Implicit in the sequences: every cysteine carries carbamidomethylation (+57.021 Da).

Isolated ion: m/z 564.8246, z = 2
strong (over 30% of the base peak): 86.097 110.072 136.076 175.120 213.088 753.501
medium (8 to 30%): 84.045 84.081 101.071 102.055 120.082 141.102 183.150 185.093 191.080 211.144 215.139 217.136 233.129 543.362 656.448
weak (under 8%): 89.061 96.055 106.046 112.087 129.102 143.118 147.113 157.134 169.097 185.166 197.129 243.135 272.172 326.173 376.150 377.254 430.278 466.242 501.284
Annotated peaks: {"86.097": "imm(L/I)", "753.501": "y(7)", "136.076": "imm(Y)", "213.088": "b(2)", "175.120": "y(1)", "185.093": "a(2)", "183.150": "internal-PL-CO", "656.448": "y(6)", "543.362": "y(5)", "211.144": "internal-PL", "377.254": "y(7)++", "430.278": "y(4)", "112.087": "imm(R-NH3)", "376.150": "b(3)"}
Matches:
1) DPYPLLAALR 0.99
Theoretical neutral mass: 1127.6339 Da
Error: +0.7 ppm
Matched intensity: 65%
Backbone bonds with an ion: 6 of 9
Protein: Cytochrome P450 107B1 (SRIMR7_06490, A0ABY3YUS8)
Position in protein: 9-18
Species: Streptomyces rimosus
Precursor neutral mass: 1127.635 Da

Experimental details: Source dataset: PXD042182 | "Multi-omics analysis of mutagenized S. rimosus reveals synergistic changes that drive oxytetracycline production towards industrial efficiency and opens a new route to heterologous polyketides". Organism(s): Streptomyces rimosus subsp. rimosus. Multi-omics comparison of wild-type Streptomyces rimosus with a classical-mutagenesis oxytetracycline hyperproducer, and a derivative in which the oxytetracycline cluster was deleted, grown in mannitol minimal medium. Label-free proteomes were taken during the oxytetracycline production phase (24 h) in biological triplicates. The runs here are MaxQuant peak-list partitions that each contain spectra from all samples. The sample: material: cells. Protease used: trypsin. MS/MS acquired on Q Exactive HF. Fragment peaks have been charge-reduced to 1+ wherever their charge could be determined.